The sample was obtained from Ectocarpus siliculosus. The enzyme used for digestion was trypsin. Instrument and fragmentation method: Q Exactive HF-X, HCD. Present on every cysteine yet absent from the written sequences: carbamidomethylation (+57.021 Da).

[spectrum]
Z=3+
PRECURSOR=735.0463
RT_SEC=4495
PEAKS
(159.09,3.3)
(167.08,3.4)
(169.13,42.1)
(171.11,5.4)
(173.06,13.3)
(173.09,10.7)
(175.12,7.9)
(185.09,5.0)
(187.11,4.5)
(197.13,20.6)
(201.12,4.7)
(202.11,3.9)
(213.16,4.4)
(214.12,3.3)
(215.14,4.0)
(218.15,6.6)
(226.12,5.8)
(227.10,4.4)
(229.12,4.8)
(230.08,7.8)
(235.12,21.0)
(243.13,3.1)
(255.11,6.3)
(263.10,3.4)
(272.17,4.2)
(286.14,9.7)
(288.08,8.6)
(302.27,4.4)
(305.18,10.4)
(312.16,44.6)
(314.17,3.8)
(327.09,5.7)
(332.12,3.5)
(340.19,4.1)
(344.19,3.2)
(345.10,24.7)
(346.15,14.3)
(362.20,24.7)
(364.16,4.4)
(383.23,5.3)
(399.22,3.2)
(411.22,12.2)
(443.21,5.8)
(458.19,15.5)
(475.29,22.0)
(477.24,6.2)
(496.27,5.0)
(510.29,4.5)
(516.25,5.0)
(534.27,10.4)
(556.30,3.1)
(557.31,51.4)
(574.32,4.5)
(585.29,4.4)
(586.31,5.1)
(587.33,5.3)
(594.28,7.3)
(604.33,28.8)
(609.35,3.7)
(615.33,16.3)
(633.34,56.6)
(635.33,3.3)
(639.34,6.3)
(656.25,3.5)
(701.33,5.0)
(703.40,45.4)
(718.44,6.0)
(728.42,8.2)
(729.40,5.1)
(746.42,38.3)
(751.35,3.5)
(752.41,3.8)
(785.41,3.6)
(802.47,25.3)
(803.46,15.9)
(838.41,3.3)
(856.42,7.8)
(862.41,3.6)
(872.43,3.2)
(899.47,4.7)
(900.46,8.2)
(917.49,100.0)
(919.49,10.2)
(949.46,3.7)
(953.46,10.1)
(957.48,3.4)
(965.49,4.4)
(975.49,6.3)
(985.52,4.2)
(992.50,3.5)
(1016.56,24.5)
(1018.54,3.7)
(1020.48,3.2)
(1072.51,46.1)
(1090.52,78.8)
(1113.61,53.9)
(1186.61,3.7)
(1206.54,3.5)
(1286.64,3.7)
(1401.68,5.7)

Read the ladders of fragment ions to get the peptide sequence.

The precursor has m/z 735.0463 and charge 3+, which gives a neutral mass of 2202.117 Da.

y series read C-terminus first; origin at water plus a proton (19.018):
y2 218.15: +199.13 = tentatively A + K, order unknown
y3 305.18: +87.03 = S
y4 362.20: +57.02 = G
y5 475.29: +113.09 = L/I
y6 604.33: +129.04 = E
y7 703.40: +99.07 = V
y8 802.47: +99.07 = V
y9 917.49: +115.02 = D
y10 1016.56: +99.07 = V
y11 1113.61: +97.05 = P
Spacing between the final y ion and MH+: 1089.51 = residues left unassigned

b ions, from the N-terminus, starting at a proton (1.007):
b2 235.12: +234.11 = tentatively A + Y, or F + S, or H + P, order unknown
b3 364.16: +129.04 = E
b4 477.24: +113.08 = L/I
b5 534.27: +57.03 = G
b6 633.34: +99.07 = V
b7 746.42: +113.08 = L/I
b(n) 975.49: +229.07 = tentatively D + N, order unknown
b(n) 1090.52: +115.03 = D
b(n) 1286.64: +196.12 = tentatively P + V, order unknown

Partial sequence: <234.11>ELGVL<229.07>DPVDVVELGS<199.13>. Leu and Ile weigh the same, so both are written L.

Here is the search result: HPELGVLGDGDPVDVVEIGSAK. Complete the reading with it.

HP accounts for the 234.11 gap (calc. 234.112).
GDG accounts for the 229.07 gap (calc. 229.070).
AK accounts for the 199.13 gap (calc. 199.132).
Whole peptide: calculated 2202.117 Da, measured 2202.117.

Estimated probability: 99%
Peak assignments: 169.13 = int PV-CO, 171.11 = int LG, 173.06 = int GD, 173.09 = y4-NH3^2+, 197.13 = int PV, 201.12 = y2-NH3, 213.16 = int VL, 215.14 = int EL-CO, 218.15 = y2, 227.10 = int PE, 229.12 = int VE, 230.08 = int GDG, 235.12 = b2, 243.13 = int EL, 286.14 = int LGD, 288.08 = int DGD, 305.18 = y3, 312.16 = int DPV, 314.17 = int VDV, 340.19 = int PEL, 344.19 = y4-H2O, 345.10 = int GDGD, 346.15 = b3-H2O, 362.20 = y4, 364.16 = b3, 399.22 = int ELGV, 411.22 = int PVDV, 443.21 = int DVVE, 475.29 = y5, 477.24 = b4, 496.27 = int PELGV, 510.29 = int PVDVV, 516.25 = b5-H2O, 534.27 = b5, 557.31 = y11^2+, 585.29 = b12-H2O^2+, 594.28 = b12^2+, 604.33 = y6, 615.33 = b6-H2O, 633.34 = b6, 701.33 = b14^2+, 703.40 = y7, 728.42 = b7-H2O, 746.42 = b7, 802.47 = y8, 900.46 = b9-H2O, 917.49 = y9, 957.48 = b10-H2O, 975.49 = b10, 1016.56 = y10, 1072.51 = b11-H2O, 1090.52 = b11, 1113.61 = y11, 1286.64 = b13